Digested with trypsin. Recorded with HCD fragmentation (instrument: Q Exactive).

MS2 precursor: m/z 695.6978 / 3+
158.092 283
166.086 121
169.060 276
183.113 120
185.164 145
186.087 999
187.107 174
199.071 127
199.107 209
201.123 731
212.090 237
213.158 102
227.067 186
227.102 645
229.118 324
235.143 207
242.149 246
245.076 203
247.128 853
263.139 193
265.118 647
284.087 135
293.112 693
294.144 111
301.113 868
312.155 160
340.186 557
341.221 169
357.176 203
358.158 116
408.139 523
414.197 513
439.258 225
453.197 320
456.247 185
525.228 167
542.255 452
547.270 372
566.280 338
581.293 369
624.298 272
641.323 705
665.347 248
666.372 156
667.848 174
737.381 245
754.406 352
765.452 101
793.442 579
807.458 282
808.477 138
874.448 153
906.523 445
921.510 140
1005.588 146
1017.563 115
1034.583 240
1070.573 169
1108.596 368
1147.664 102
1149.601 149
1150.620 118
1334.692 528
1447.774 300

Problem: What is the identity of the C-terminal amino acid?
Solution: Leucine or isoleucine, i.e. L/I.

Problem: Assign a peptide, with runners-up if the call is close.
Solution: NADLQVLKPEPELVYEDL 99%

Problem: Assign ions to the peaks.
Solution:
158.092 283 a2
166.086 121 ?
169.060 276 b2-NH3
183.113 120 ?
185.164 145 int. VL-CO
186.087 999 b2
187.107 174 ?
199.071 127 ?
199.107 209 int. PE-CO
201.123 731 ?
212.090 237 ?
213.158 102 int. VL
227.067 186 int. ED-H2O
227.102 645 int. PE
229.118 324 y2-H2O
235.143 207 int. VY-CO
242.149 246 int. LQ
245.076 203 int. ED
247.128 853 y2
263.139 193 int. VY
265.118 647 int. YE-CO
284.087 135 b3-NH3
293.112 693 int. YE
294.144 111 ?
301.113 868 b3
312.155 160 ?
340.186 557 int. PEL
341.221 169 ?
357.176 203 int. DLQ
358.158 116 y3-H2O
408.139 523 int. YED
414.197 513 b4
439.258 225 ?
453.197 320 int. PEPE
456.247 185 int. DLQV
525.228 167 b5-NH3
542.255 452 b5
547.270 372 ?
566.280 338 int. PEPEL
581.293 369 ?
624.298 272 b6-NH3
641.323 705 b6
665.347 248 int. PEPELV
666.372 156 ?
667.848 174 b12++
737.381 245 b7-NH3
754.406 352 b7
765.452 101 ?
793.442 579 ?
807.458 282 ?
808.477 138 ?
874.448 153 ?
906.523 445 ?
921.510 140 ?
1005.588 146 ?
1017.563 115 ?
1034.583 240 ?
1070.573 169 ?
1108.596 368 b10
1147.664 102 ?
1149.601 149 ?
1150.620 118 ?
1334.692 528 b12
1447.774 300 b13

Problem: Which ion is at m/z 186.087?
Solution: The peak at m/z 186.087 is the ion b2, which here means the first 2 residues (NA), charge 1+.

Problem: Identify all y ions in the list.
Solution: y2.